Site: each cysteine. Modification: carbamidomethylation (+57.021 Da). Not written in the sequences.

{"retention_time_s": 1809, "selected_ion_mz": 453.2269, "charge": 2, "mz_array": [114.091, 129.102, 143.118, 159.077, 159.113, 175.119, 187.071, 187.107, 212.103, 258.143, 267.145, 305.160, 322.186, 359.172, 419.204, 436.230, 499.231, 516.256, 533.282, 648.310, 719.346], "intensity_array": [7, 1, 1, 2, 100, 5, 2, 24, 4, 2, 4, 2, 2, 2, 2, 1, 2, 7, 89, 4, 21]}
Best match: SVADPNFR 0.99
Chemical formula: C39H60N12O13
Precursor error: -1.1 ppm
Explained intensity: 96%
Bond coverage: 6 of 7
Protein: Extra-cytoplasmic Solute Receptor (bug, Q1LS60)
Location: 277-284
Measured neutral mass: 904.439 Da
Residues the ladder does not order: S1-V2
Assigned peaks: 159.077 int. AD-CO; 159.113 a2; 175.119 y1; 187.071 int. AD; 187.107 b2; 212.103 int. PN; 258.143 b3; 267.145 y4²⁺; 305.160 y2-NH3; 322.186 y2; 359.172 int. PNF; 419.204 y3-NH3; 436.230 y3; 516.256 y4-NH3; 533.282 y4; 648.310 y5; 719.346 y6

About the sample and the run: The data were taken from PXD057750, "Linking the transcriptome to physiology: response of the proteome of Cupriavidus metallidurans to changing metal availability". Material from Cupriavidus metallidurans CH34 was analysed. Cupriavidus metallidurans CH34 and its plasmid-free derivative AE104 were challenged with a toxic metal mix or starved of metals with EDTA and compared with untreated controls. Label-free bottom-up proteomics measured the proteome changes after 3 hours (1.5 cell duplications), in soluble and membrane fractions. Experimental condition: medium: Tris-buffered mineral salt medium with sodium gluconate. Protease: trypsin. Instrument = Orbitrap Exploris 480; fragmentation = HCD.